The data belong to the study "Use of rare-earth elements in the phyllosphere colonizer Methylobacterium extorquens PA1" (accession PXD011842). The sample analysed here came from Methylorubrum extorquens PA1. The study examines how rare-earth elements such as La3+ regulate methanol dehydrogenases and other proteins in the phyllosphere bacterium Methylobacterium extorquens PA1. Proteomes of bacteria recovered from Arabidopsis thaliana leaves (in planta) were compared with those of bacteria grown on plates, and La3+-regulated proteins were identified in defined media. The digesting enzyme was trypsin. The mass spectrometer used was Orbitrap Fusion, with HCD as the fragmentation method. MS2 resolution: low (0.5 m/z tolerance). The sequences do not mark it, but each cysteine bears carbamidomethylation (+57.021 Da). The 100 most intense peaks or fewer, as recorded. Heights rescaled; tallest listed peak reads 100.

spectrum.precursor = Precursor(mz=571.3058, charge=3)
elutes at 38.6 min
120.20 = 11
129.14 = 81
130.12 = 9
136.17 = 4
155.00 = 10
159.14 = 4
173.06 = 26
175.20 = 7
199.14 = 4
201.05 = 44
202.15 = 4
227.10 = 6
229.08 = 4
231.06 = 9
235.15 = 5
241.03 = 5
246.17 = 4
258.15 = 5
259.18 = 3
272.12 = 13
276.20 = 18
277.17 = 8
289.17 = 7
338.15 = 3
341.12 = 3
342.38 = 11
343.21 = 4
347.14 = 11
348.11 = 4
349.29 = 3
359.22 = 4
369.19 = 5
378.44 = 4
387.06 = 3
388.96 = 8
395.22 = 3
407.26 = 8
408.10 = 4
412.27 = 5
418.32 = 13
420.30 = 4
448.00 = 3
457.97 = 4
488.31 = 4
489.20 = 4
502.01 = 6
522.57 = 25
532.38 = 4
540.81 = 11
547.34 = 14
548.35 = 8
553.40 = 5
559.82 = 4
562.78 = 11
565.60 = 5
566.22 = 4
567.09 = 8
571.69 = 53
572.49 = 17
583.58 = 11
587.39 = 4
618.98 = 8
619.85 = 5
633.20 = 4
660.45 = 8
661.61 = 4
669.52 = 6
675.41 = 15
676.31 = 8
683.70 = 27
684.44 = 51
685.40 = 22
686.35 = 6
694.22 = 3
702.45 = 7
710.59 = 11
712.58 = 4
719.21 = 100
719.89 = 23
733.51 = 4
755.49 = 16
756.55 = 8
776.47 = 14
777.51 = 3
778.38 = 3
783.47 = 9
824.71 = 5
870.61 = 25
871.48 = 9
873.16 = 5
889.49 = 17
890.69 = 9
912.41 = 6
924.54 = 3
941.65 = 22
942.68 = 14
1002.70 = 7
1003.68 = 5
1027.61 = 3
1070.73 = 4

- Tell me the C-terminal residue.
  R, arginine.

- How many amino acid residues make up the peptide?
  Peptide length = 15 residues.

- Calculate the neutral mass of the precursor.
  The calculation (m/z − 1.00728) × 3 returns 1710.896 Da.

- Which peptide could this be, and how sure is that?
  FKAEAYILTKEEGGR
P(correct): 0.99
Close rivals: nothing close

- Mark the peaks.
  y13^2 719.21, y12^2 683.70, y14^3 522.57, b2 276.20, y8 889.49, y6 675.41, y5 or b5 547.34, y7 776.47, y3-NH3 272.12, y4 418.32, immonium F 120.20, b10^2 or y10^2 583.58, y11^2 618.98, y6+i 676.31, y9 1002.70, y1 175.20, y3 289.17, y9^2 502.01, y9+i 1003.68, immonium Y 136.17, b12^2 712.58, y7+i 777.51

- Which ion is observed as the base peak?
  That peak, m/z 719.21, is y13^2: the last 13 residues (AEAYILTKEEGGR), charge 2+.